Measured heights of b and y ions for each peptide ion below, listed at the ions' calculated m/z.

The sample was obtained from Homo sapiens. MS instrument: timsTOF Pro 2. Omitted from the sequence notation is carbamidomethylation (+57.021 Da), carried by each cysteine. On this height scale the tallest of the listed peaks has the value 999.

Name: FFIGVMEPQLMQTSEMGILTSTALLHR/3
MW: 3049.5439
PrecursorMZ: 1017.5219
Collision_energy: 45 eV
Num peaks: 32
295.144 412 b2
312.178 342 y2
399.235 105 y7++
408.228 228 b3
465.250 771 b4
506.301 202 y9++
538.346 333 y4
562.843 508 y10++
564.318 500 b5
591.354 517 y11++
609.383 464 y5
695.359 605 b6
710.431 105 y6
797.463 184 y7
815.435 526 y15++
824.401 999 b7
879.464 96 y16++
898.510 254 y8
1001.527 307 y18++
1011.595 438 y9
1065.556 96 y19++
1114.082 920 y20++
1178.604 359 y21++
1181.700 280 y11
1244.124 350 y22++
1293.637 622 b11
1293.658 491 y23++
1312.741 114 y12
1322.169 342 y24++
1378.711 219 y25++
1528.815 342 y14
1629.863 517 y15

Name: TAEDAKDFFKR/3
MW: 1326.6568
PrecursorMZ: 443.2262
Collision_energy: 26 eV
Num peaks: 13
299.179 598 y4++
417.162 360 b4
420.740 999 y6++
450.282 227 y3
456.259 639 y7++
513.772 124 y8++
578.293 803 y9++
597.351 525 y4
613.812 288 y10++
712.378 793 y5
840.473 134 y6
911.510 577 y7
1026.537 113 y8

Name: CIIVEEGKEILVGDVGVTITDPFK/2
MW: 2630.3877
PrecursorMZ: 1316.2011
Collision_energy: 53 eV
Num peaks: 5
387.206 135 b3
391.234 999 y3
929.476 520 b8
1058.519 239 b9
1383.755 104 b12

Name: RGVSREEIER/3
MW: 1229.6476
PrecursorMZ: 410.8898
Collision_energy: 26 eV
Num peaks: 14
278.669 681 b5++
304.162 134 y2
313.198 165 b3
400.230 159 b4
407.712 974 b7++
417.246 102 y3
459.736 140 y7++
464.254 178 b8++
509.270 267 y8++
528.775 344 b9++
537.781 878 y9++
546.288 401 y4
556.331 439 b5
675.331 999 y5

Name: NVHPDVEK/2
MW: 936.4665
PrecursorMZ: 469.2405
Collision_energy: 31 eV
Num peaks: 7
276.155 648 y2
351.178 723 b3
375.224 521 y3
490.251 361 y4
587.304 744 y5
724.362 308 y6
791.368 999 b7

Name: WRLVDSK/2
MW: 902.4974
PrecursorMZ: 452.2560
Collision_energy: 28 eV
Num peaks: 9
234.145 192 y2
343.188 272 b2
349.172 135 y3
456.272 326 b3
555.340 195 b4
561.324 31 y5
670.367 999 b5
717.425 63 y6
757.399 229 b6

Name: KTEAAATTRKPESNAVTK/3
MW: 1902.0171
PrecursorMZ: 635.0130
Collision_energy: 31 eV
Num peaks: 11
501.267 656 b5
615.844 250 y11++
642.849 312 b12++
701.886 135 y13++
737.405 822 y14++
743.386 583 b14++
772.923 343 y15++
828.439 999 b16++
837.444 406 y16++
887.968 500 y17++
930.500 323 b9

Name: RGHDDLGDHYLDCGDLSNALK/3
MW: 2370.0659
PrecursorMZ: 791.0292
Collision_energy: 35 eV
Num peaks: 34
291.125 460 b5++
331.234 230 y3
433.691 147 b8++
445.277 264 y4
466.216 255 b4
489.240 260 y9++
502.221 999 b9++
532.309 362 y5
581.243 397 b5
583.752 470 b10++
640.294 49 b11++
645.393 245 y6
684.827 264 y12++
697.808 411 b12++
753.356 98 y13++
760.420 98 y7
777.823 54 b13++
817.441 108 y8
839.380 108 y15++
863.847 211 b15++
866.375 260 b8
895.923 206 y16++
920.389 240 b16++
977.472 137 y9
1003.434 69 b9
1020.927 152 b18++
1056.445 49 b19++
1092.499 122 y10
1112.987 401 b20++
1166.497 118 b10
1205.583 191 y11
1279.581 284 b11
1368.646 147 y12
1394.608 118 b12

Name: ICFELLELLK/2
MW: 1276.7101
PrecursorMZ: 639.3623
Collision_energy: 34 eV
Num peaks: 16
147.113 329 y1
260.197 413 y2
274.122 257 b2
373.281 316 y3
421.190 177 b3
502.324 548 y4
550.233 557 b4
615.408 721 y5
663.317 388 b5
728.492 569 y6
776.401 148 b6
857.534 430 y7
905.444 202 b7
1004.603 999 y8
1018.528 97 b8
1164.633 523 y9

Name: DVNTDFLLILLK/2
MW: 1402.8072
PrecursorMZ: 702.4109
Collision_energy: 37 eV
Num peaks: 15
215.103 315 b2
329.146 333 b3
373.281 946 y3
430.193 324 b4
486.365 762 y4
545.220 237 b5
599.449 999 y5
692.289 184 b6
712.533 570 y6
805.373 605 b7
859.602 491 y7
974.628 88 y8
1031.541 88 b9
1075.676 202 y9
1189.719 430 y10

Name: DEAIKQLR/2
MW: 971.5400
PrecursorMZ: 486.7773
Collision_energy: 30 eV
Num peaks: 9
245.077 213 b2
288.203 507 y2
316.114 323 b3
416.262 176 y3
544.357 566 y4
657.441 999 y5
685.352 287 b6
728.478 698 y6
798.436 330 b7